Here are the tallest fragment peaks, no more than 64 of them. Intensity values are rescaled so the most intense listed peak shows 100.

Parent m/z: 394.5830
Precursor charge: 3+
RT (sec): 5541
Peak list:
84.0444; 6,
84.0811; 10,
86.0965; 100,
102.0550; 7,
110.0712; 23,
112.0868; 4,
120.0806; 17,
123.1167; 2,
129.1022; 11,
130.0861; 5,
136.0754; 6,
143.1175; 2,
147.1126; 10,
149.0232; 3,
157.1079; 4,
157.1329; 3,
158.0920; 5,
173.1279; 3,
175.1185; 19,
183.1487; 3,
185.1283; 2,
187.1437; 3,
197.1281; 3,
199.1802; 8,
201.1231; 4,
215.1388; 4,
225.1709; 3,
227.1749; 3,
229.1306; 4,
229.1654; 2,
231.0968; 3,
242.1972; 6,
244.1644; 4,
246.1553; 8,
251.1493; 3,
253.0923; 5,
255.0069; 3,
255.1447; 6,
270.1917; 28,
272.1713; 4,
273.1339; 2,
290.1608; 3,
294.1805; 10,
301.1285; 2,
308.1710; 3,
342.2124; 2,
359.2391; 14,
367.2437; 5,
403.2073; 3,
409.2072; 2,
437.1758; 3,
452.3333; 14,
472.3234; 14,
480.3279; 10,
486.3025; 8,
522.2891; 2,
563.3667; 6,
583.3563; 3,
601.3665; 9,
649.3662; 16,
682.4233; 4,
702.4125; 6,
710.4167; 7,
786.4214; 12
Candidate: RIPITELLAR, probability 99%
Modifications: none; Formula: C53H96N16O14; Monoisotopic mass: 1180.7292 Da; Precursor error: -1.7 ppm; Cleavages seen: 8 of 9; Source protein: Mitochondrial-processing peptidase subunit beta (A0A3Q0KC72); Observed mass: 1180.727 Da; Residues whose order the peaks leave open: R1-I2
Assigned peaks: {"84.0444": "imm(E-H2O)", "86.0965": "imm(L/I)", "102.0550": "imm(E)", "112.0868": "imm(R-NH3)", "157.1079": "y1-H2O", "157.1329": "internal-LA-CO", "158.0920": "y1-NH3", "175.1185": "y1", "185.1283": "internal-LA", "187.1437": "internal-IT-CO", "197.1281": "internal-IT-H2O", "199.1802": "internal-LL-CO", "215.1388": "internal-IT", "227.1749": "internal-LL", "229.1306": "y2-NH3", "231.0968": "internal-TE", "242.1972": "a2", "246.1553": "y2", "270.1917": "b2", "342.2124": "y3-NH3", "359.2391": "y3", "367.2437": "b3", "452.3333": "a4", "472.3234": "y4", "480.3279": "b4", "563.3667": "b5-H2O", "583.3563": "y5-H2O", "601.3665": "y5", "682.4233": "a6", "702.4125": "y6", "710.4167": "b6"}

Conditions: Taxon: Schistosoma mansoni. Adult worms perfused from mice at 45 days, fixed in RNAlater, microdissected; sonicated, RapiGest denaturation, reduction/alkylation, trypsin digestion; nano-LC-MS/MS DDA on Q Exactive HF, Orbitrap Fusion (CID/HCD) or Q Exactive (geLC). Recorded for this sample: material: male head; time: adult, 45 days after mouse infection; sex: male. Enzyme: trypsin.